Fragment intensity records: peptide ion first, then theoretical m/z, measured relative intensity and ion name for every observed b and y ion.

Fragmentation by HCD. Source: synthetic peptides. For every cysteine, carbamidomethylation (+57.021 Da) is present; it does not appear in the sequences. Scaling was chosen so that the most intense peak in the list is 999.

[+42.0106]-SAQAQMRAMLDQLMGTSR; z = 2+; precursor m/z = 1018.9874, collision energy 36
(175.119 270) y1
(201.087 70) b2
(262.151 70) y2
(329.146 370) b3
(363.199 40) y3
(400.183 340) b4
(420.220 160) y4
(509.234 30) b9^2+
(528.241 70) b5
(551.261 130) y5
(659.282 60) b6
(664.345 100) y6
(755.370 30) y13^2+
(792.403 999) y7
(815.383 110) b7
(886.420 40) b8
(907.430 140) y8
(1017.460 80) b9
(1130.545 80) b10
(1151.555 150) y10
(1222.592 250) y11
(1245.571 749) b11
(1373.630 110) b12
(1486.714 60) b13
(1617.755 30) b14

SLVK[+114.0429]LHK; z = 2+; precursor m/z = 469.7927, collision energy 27
(147.113 280) y1
(201.123 649) b2
(284.172 280) y2
(300.192 80) b3
(369.735 549) y5^2+
(397.256 170) y3
(426.277 140) y6^2+
(639.394 539) y4
(738.462 999) y5
(792.473 160) b6

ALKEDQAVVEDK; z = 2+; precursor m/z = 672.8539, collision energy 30
(147.113 125) y1
(185.128 79) b2
(262.140 295) y2
(313.223 45) b3
(391.182 170) y3
(442.266 136) b4
(490.251 250) y4
(557.293 79) b5
(580.793 999) y10^2+
(589.319 79) y5
(637.335 182) y11^2+
(660.356 114) y6
(685.352 34) b6
(756.389 57) b7
(788.415 114) y7
(855.457 125) b8
(903.442 295) y8
(954.525 68) b9
(1032.484 511) y9
(1083.568 57) b10
(1160.579 216) y10
(1198.595 45) b11

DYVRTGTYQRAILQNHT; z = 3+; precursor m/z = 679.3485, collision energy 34
(120.066 60) y1
(129.066 10) y2^2+
(257.124 509) y2
(279.098 310) b2
(371.167 110) y3
(378.166 40) b3
(499.226 30) y4
(534.267 100) b4
(542.757 10) b9^2+
(612.310 110) y5
(620.807 190) b10^2+
(656.326 130) b11^2+
(692.336 40) b6
(701.365 30) y12^2+
(712.868 250) b12^2+
(725.394 20) y6
(751.889 30) y13^2+
(769.410 270) b13^2+
(793.384 70) b7
(796.431 20) y7
(833.439 589) b14^2+
(890.460 999) b15^2+
(956.447 40) b8
(1084.506 20) b9

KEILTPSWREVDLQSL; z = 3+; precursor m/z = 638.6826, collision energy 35
(132.102 649) y1
(219.134 999) y2
(258.145 150) b2
(347.193 20) y3
(371.229 250) b3
(480.261 10) y8^2+
(484.313 170) b4
(585.361 220) b5
(620.838 70) b10^2+
(670.372 80) b11^2+
(727.886 789) b12^2+
(784.428 170) b13^2+
(848.457 90) b14^2+
(891.973 20) b15^2+

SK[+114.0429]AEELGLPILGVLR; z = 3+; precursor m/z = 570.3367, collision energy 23
(384.261 999) y7^2+
(387.271 20) y3
(401.214 10) b3
(415.206 60) b7^2+
(440.803 20) y8^2+
(444.293 220) y4
(471.748 130) b8^2+
(520.275 60) b9^2+
(557.377 120) y5
(576.817 60) b10^2+
(633.359 50) b11^2+
(659.299 30) b5
(670.461 50) y6
(767.514 619) y7
(772.384 30) b6
(829.405 350) b7
(937.619 20) y9
(942.489 420) b8
(1152.626 30) b10

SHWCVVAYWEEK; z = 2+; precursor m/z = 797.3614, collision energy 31
(147.113 70) y1
(225.098 999) b2
(276.155 120) y2
(405.198 80) y3
(411.178 260) b3
(571.208 70) b4
(591.277 160) y4
(592.276 40) y9^2+
(670.277 80) b5
(753.845 40) y11^2+
(754.341 180) y5
(769.345 80) b6
(825.378 130) y6
(840.382 90) b7
(924.446 100) y7
(1003.445 90) b8
(1023.515 120) y8
(1183.545 170) y9
(1369.625 190) y10

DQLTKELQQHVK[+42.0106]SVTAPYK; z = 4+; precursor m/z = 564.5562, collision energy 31
(147.113 290) y1
(204.118 90) y3^2+
(244.093 669) b2
(310.176 110) y2
(357.177 30) b3
(407.229 999) y3
(458.225 20) b4
(468.263 30) y8^2+
(478.266 290) y4
(517.798 70) y9^2+
(579.314 589) y5
(586.320 120) b5
(600.000 320) y15^3+
(611.315 80) b10^2+
(633.683 440) y16^3+
(650.356 110) y11^2+
(660.849 40) b11^2+
(671.377 649) y17^3+
(678.382 110) y6
(714.386 140) y12^2+
(715.362 90) b6
(745.902 160) b12^2+
(765.414 230) y7
(770.928 280) y13^2+
(789.418 200) b13^2+
(835.449 360) y14^2+
(899.497 180) y15^2+
(935.520 200) y8
(1034.588 40) y9
(1171.647 40) y10